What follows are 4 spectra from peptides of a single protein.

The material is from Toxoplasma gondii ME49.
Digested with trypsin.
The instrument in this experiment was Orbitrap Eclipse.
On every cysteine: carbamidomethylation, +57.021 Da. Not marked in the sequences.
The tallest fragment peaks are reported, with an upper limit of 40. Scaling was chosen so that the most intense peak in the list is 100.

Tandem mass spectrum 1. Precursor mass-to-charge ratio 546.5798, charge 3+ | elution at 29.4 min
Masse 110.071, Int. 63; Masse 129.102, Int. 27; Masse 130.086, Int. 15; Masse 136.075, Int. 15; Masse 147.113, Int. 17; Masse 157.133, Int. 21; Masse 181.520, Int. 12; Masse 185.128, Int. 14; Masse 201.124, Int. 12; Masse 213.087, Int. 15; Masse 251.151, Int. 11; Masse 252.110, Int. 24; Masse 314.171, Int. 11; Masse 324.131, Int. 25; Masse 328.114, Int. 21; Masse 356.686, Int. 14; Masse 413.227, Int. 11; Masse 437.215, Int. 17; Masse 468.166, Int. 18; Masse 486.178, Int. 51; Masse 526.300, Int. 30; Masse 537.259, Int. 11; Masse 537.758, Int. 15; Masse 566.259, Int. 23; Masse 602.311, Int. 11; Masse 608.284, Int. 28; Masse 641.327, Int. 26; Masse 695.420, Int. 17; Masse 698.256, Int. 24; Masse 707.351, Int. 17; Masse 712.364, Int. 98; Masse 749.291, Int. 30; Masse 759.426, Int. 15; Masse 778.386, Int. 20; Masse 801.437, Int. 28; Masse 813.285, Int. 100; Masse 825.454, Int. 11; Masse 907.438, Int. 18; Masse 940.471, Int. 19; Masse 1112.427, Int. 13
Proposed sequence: HNM[+15.9949]SPDDIADHLEK [confident, 99%]
Fragment annotation: 813.285 (b(7)+), 712.364 (y(6)+), 110.071 (H immonium), 486.178 (b(4)+), 526.300 (y(4)+), 749.291 (b(7)-CH4SO+), 129.102 (y(1)-H2O+), 641.327 (y(5)+), 324.131 (ADH internal), 698.256 (b(6)+), 252.110 (b(2)+), 328.114 (PDD internal), 157.133 (IA-CO internal), 940.471 (y(8)+), 468.166 (b(4)-H2O+), 147.113 (y(1)+), 437.215 (IADH internal), 213.087 (PD internal), 130.086 (y(1)-NH3+), 356.686 (y(6)++), 185.128 (IA internal), 1112.427 (b(10)+), 825.454 (y(7)+), 413.227 (y(7)++), 251.151 (HL internal)

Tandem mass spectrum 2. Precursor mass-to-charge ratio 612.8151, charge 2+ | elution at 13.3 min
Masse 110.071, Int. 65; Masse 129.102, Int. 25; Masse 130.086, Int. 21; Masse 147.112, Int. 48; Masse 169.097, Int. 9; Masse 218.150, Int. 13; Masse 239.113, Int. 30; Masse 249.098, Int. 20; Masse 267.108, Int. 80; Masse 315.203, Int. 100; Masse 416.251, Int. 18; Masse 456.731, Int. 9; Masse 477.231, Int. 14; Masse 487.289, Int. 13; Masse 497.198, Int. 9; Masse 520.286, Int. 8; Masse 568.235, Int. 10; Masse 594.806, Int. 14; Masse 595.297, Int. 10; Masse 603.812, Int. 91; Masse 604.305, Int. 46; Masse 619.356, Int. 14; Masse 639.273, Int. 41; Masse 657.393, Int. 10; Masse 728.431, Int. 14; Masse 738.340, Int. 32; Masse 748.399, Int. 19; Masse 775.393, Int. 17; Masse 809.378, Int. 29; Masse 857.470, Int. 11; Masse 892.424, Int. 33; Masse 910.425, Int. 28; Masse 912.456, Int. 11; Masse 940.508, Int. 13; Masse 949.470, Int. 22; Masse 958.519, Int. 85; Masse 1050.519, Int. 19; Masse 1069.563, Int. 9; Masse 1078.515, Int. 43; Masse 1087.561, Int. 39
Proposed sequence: HETEAAVATPAK [confident, 99%]
Fragment annotation: 315.203 (y(3)+), 603.812 (p-H2O++), 958.519 (y(10)+), 267.108 (b(2)+), 110.071 (H immonium), 147.112 (y(1)+), 604.305 (p-NH3++), 1078.515 (b(11)+), 639.273 (b(6)+), 1087.561 (y(11)+), 738.340 (b(7)+), 239.113 (a(2)+), 809.378 (b(8)+), 910.425 (b(9)+), 129.102 (y(1)-H2O+), 130.086 (y(1)-NH3+), 249.098 (b(2)-H2O+), 1050.519 (a(11)+), 416.251 (y(4)+), 728.431 (y(8)+), 487.289 (y(5)+), 940.508 (y(10)-H2O+), 218.150 (y(2)+), 857.470 (y(9)+), 568.235 (b(5)+), 657.393 (y(7)+), 169.097 (PA internal), 497.198 (b(4)+)

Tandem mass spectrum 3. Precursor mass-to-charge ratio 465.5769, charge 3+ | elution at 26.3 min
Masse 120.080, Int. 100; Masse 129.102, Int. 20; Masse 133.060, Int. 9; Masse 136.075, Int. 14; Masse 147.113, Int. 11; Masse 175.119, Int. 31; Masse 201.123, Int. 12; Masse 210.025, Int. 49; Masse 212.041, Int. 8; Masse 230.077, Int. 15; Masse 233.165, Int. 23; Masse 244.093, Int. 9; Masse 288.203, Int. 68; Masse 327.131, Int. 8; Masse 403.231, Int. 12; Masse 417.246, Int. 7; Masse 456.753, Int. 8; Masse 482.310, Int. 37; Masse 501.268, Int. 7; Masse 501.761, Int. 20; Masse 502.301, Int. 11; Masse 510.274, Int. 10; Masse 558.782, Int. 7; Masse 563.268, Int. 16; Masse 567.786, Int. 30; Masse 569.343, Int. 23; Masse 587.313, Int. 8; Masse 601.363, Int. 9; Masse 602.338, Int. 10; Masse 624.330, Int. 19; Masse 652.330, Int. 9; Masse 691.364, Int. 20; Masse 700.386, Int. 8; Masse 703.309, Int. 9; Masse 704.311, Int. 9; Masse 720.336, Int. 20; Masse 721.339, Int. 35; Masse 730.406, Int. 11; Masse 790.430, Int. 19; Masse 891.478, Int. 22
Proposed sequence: FLDQTVKEEGTK [confident, 99%]
Fragment annotation: 120.080 (F immonium), 567.786 (y(10)++), 233.165 (a(2)+), 891.478 (y(8)+), 691.364 (y(6)+), 129.102 (y(1)-H2O+), 501.761 (y(9)-NH3++), 790.430 (y(7)+), 624.330 (y(11)++), 563.268 (y(5)+), 147.113 (y(1)+), 510.274 (y(9)++), 501.268 (y(9)-H2O++), 558.782 (y(10)-H2O++)
Probably mixed in: GGDMSPPLR (2+), giving 175.119 (y(1)+), 230.077 (b(3)+), 288.203 (y(2)+), 482.310 (y(4)+), 569.343 (y(5)+), 700.386 (y(6)+)

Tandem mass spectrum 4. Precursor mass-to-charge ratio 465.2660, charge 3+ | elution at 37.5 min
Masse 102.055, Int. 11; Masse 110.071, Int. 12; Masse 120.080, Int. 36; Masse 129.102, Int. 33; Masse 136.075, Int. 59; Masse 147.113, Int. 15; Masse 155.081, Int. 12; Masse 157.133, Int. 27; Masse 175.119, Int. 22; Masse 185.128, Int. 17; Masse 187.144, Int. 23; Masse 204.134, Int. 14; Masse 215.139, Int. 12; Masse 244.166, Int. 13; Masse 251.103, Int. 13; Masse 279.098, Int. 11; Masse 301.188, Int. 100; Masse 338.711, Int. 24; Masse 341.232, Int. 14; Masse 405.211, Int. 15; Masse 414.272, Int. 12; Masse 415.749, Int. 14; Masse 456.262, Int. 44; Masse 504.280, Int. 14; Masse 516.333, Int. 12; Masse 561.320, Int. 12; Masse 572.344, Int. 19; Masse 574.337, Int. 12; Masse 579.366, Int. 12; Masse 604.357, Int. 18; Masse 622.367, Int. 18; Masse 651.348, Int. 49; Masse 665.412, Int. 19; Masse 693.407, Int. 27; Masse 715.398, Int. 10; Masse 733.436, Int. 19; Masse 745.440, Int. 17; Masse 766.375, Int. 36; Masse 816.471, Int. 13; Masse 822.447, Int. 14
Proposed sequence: ALRPPSAESALPGK [confident, 99%]
Fragment annotation: 301.188 (y(3)+), 129.102 (y(1)-H2O+), 157.133 (a(2)+), 693.407 (b(7)+), 572.344 (y(6)+), 665.412 (a(7)+), 604.357 (b(6)-H2O+), 622.367 (b(6)+), 185.128 (b(2)+), 147.113 (y(1)+), 204.134 (y(2)+), 822.447 (b(8)+), 341.232 (b(3)+), 414.272 (y(4)+), 102.055 (E immonium)

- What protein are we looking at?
  N-acetylgalactosaminide beta-1,3-galactosyltransferase (TGME49_239752, S8FAQ9).

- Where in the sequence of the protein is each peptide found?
  FLDQTVKEEGTK (229-240), ALRPPSAESALPGK (603-616), HETEAAVATPAK (639-650), HNMSPDDIADHLEK (869-882).

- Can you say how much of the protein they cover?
  Coverage: 52 of 905 residues, 6%.